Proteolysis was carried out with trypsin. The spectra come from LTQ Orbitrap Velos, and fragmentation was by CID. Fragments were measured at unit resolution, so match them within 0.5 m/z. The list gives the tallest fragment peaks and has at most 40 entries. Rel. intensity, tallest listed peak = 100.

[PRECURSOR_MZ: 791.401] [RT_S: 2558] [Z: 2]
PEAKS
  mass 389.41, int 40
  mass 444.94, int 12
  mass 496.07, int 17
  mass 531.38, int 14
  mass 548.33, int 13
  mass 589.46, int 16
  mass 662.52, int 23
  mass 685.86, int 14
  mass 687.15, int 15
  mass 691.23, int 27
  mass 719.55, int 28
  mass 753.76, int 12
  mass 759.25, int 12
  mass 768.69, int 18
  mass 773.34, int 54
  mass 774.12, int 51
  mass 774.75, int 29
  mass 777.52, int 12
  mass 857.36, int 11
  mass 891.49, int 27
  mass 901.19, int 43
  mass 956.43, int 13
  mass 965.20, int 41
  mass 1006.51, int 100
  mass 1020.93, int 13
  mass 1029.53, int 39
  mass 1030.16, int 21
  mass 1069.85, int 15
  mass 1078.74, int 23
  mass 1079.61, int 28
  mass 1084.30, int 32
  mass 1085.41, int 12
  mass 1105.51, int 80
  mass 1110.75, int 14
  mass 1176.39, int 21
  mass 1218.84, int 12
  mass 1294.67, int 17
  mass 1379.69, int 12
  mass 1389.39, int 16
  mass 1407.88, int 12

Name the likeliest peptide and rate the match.
ISYIVDNDC[Carbamidomethyl]ITIR
Conf.: firm, 99%

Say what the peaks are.
- y3 or y6^2, 389.41
- a5, 548.33
- y5, 662.52
- b6 or y11^2, 691.23
- y6, 777.52
- y7, 891.49
- y8, 1006.51
- y9, 1105.51
- y10, 1218.84
- b11, 1294.67
- a12, 1379.69
- b12, 1407.88

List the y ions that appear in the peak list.
y5, y6, y7, y8, y9 and y10.

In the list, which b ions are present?
b11 and b12.